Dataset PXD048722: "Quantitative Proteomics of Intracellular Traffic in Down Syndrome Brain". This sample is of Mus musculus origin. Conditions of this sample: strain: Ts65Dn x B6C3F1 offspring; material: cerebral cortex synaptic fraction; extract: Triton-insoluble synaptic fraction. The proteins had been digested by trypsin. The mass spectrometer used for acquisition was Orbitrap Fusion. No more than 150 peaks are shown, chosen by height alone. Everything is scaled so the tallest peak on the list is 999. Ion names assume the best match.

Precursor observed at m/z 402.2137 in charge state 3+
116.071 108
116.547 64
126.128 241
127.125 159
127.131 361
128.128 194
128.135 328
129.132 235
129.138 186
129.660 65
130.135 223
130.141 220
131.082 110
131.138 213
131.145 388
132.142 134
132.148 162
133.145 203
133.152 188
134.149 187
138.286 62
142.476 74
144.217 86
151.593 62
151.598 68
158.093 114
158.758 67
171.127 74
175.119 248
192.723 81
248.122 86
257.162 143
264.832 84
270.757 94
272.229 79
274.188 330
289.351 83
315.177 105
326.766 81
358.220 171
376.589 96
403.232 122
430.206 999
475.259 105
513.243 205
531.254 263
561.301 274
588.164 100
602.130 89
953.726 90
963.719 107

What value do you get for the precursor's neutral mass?
It is 1203.619 Da, since (m/z − 1.00728) × 3 gives that value.

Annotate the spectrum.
[(175.119, "y1 +R"), (274.188, "y2 +V"), (561.301, "y5 +SAE"), (315.177, "b3 +RAS"), (158.093, "b3++"), (430.206, "b4 +D"), (531.254, "b5 +T"), (257.162, "y2-NH3"), (513.243, "b5-H2O"), (126.128, "reporter"), (127.125, "reporter"), (127.131, "reporter"), (128.128, "reporter"), (128.135, "reporter"), (129.132, "reporter"), (129.138, "reporter"), (130.135, "reporter"), (130.141, "reporter"), (131.138, "reporter"), (131.145, "reporter"), (132.142, "reporter"), (132.148, "reporter"), (133.145, "reporter"), (133.152, "reporter"), (134.149, "reporter")]

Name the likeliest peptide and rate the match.
RASDTLSAEVR
P(correct): 0.99
Close rivals: none